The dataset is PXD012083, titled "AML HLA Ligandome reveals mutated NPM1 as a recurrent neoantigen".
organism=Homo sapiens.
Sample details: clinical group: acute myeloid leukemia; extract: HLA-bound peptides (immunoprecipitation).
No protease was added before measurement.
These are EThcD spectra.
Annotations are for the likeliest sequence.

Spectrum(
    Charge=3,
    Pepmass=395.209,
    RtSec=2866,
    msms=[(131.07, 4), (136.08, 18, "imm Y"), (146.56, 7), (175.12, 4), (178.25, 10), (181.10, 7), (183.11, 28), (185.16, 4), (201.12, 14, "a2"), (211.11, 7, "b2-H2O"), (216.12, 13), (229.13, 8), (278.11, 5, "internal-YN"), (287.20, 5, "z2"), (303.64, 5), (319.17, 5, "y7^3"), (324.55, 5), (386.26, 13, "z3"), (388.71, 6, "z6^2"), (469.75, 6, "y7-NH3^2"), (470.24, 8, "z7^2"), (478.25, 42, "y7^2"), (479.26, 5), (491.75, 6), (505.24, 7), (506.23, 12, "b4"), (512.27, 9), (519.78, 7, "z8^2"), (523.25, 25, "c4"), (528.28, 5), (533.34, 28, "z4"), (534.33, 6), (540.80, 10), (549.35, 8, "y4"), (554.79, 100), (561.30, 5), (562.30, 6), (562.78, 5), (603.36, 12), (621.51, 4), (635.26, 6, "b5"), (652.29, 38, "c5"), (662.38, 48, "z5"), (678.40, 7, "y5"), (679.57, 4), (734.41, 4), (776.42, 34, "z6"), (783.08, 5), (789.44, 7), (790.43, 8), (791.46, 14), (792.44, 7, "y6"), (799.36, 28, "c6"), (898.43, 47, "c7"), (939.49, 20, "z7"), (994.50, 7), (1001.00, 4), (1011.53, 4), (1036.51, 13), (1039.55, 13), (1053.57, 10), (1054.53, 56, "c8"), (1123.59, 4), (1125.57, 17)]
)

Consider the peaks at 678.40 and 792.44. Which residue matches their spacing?
They sit 114.04 apart, and that matches asparagine (N) (residue mass 114.04).

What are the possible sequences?
EVYNEFVRK 99%